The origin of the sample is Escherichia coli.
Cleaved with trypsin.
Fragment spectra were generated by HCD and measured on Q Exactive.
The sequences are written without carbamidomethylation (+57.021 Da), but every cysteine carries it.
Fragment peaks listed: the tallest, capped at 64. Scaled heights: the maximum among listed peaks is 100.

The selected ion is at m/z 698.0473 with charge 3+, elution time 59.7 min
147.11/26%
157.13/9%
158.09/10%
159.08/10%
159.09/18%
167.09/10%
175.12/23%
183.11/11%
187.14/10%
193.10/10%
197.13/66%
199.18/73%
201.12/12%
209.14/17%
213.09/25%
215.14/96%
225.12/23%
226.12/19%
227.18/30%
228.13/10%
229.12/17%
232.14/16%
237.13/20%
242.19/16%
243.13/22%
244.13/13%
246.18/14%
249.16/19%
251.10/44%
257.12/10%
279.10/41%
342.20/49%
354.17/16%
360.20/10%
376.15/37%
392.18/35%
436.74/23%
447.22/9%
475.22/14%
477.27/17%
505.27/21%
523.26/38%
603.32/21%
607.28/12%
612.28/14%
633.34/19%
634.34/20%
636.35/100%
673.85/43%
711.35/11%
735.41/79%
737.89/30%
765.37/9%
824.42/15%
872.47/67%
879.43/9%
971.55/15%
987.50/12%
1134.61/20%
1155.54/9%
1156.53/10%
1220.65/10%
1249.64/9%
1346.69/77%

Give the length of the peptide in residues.
The peptide is 17 residues long.

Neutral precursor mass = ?
The m/z less the proton mass (1.00728), all multiplied by 3, is 2091.120 Da.

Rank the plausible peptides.
- ILDYIKPDYVHVLYQGR [99%]

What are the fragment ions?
{"y1-NH3": 158.09, "y1": 175.12, "a2": 199.18, "LD-CO internal": 201.12, "VH-CO internal": 209.14, "PD internal": 213.09, "b2": 227.18, "LD internal": 229.12, "y2": 232.14, "VH internal": 237.13, "IK internal": 242.19, "DY-CO internal": 251.10, "DY internal": 279.10, "b3": 342.20, "y3": 360.20, "PDY internal": 376.15, "LDY internal": 392.18, "y7++": 436.74, "PDYV internal": 475.22, "a4": 477.27, "b4": 505.27, "y4": 523.26, "PDYVH internal": 612.28, "y5": 636.35, "y11++": 673.85, "PDYVHV internal": 711.35, "y6": 735.41, "y12++": 737.89, "y7": 872.47, "y8": 971.55, "y9": 1134.61, "b10": 1220.65, "y10": 1249.64, "y11": 1346.69}

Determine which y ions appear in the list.
y1, y2, y3, y4, y5, y6, y7, y8, y9, y10, y11 and y12.

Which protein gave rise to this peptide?
Probable ATP-dependent transporter SufC (sufC, P77499), residues 207 to 223.